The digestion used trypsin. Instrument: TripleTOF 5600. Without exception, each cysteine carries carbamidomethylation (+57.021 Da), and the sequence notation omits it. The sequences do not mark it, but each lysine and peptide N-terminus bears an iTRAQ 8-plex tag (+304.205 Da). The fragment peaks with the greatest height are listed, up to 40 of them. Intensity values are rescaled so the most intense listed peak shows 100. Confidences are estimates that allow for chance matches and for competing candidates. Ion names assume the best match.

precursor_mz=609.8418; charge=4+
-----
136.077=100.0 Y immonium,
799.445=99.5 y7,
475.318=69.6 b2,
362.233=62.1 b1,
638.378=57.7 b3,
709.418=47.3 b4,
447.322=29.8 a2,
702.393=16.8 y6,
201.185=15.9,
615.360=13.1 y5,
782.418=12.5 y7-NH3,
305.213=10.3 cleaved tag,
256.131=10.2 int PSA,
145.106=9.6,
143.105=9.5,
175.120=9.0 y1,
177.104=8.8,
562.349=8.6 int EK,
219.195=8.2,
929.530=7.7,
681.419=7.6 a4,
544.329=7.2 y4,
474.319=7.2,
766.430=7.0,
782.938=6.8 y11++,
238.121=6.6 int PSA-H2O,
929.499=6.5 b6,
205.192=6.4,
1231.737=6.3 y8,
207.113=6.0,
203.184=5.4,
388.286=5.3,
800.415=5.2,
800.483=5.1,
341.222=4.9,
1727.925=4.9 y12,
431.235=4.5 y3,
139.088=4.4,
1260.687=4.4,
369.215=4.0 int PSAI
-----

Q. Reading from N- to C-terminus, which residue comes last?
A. Arginine, R.

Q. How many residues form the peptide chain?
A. Residue count: 16.

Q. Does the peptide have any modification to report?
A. Negative.

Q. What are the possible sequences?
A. GIYAYGFEKPSAIQQR
Conf.: 99%

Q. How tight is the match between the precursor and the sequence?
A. The m/z should be 609.8428 in theory, so the error is -1.7 ppm.

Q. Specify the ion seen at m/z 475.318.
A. mz=475.318; ion=b2; description=the first 2 residues (GI), charge 1+